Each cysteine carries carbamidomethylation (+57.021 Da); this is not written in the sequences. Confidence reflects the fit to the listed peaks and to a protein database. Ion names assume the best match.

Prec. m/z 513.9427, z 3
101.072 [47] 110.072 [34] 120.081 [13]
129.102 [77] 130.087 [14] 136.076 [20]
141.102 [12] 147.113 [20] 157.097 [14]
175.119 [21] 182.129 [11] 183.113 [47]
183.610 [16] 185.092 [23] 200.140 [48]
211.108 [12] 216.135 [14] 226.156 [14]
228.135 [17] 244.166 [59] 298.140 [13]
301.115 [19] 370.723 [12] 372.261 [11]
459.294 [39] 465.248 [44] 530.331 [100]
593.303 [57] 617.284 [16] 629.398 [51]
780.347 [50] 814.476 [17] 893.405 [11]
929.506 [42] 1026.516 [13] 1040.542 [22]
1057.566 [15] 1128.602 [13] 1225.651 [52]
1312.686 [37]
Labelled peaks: y(1) 147.113, y(2) 244.166, y(3) 372.261, y(4) 459.294, y(5) 530.331, y(6) 629.398, y(8) 814.476, y(9) 929.506, y(10) 1057.566, y(11) 1128.602, y(12) 1225.651, y(13) 1312.686, b(2) 228.135, y(1)-H2O 129.102, y(1)-NH3 130.087, y(2)-H2O 226.156, y(7)-NH3++ 370.723, y(10)-NH3 1040.542, b(2)-NH3 211.108, b(3)-NH3 298.140, b(6)-H2O 593.303, b(9)-H2O 893.405, a(1) 101.072, a(2) 200.140, int. SP-CO 157.097, int. SP 185.092, int. SK 216.135, int. QN(deam)G 301.115
Proposed peptides:
#1 QVSPAQN(deam)GQVASKPK | 99%
Mods: deamidation on N7 | Monoisotopic mass: 1538.8053 Da | Matched intensity: 75% | Bonds covered: 12 of 14 | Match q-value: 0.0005

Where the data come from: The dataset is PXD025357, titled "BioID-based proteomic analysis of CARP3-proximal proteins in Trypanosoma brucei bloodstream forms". The sample was prepared from Trypanosoma brucei. Sample conditions: material: cells; time: bloodstream form. For digestion, trypsin was used. The experiment used Q Exactive as its mass spectrometer. Fragment m/z values are singly charged equivalents where a charge could be assigned, and as recorded otherwise.